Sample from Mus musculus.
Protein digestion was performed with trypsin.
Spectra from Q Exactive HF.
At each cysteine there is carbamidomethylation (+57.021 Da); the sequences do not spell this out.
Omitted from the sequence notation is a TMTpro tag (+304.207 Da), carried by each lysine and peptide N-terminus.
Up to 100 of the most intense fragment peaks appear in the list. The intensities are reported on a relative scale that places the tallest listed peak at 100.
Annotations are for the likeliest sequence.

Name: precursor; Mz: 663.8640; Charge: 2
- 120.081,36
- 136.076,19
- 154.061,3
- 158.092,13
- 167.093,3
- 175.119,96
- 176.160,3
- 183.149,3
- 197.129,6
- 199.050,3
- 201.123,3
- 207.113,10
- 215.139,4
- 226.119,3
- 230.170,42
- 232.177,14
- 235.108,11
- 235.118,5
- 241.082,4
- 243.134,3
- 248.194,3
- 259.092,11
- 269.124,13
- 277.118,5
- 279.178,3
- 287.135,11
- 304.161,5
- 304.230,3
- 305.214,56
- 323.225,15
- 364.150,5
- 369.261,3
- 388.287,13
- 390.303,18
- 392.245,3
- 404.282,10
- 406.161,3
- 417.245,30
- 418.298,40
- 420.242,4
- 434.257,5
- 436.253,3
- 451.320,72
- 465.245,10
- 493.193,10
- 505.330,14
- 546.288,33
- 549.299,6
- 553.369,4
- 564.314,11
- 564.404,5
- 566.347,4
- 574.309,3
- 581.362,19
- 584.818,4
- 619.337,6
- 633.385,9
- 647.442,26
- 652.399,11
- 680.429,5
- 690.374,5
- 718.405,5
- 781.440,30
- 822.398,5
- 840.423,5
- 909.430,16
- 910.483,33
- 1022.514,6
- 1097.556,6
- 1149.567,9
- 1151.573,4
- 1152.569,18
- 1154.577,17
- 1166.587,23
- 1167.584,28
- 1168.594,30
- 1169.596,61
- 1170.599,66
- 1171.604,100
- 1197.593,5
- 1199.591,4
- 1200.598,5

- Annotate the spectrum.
  175.119 = y1 | 304.161 = y2 | 417.245 = y3 | 546.288 = y4 | 822.398 = y6 | 909.430 = y7 | 418.298 = b1 | 505.330 = b2 | 652.399 = b3 | 781.440 = b4 | 910.483 = b5 | 158.092 = y1-NH3 | 287.135 = y2-NH3 | 390.303 = a1 | 364.150 = internal SFE | 406.161 = internal FEE | 493.193 = internal SFEE | 120.081 = F immonium | 305.214 = cleaved tag

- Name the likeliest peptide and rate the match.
  #1 LSFEEIER | very strong, 99%

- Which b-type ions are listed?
  b1, b2, b3, b4 and b5.

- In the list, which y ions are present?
  y1, y2, y3, y4, y6 and y7.

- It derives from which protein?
  Nexilin (Nexn, Q7TPW1), residues 243 to 250.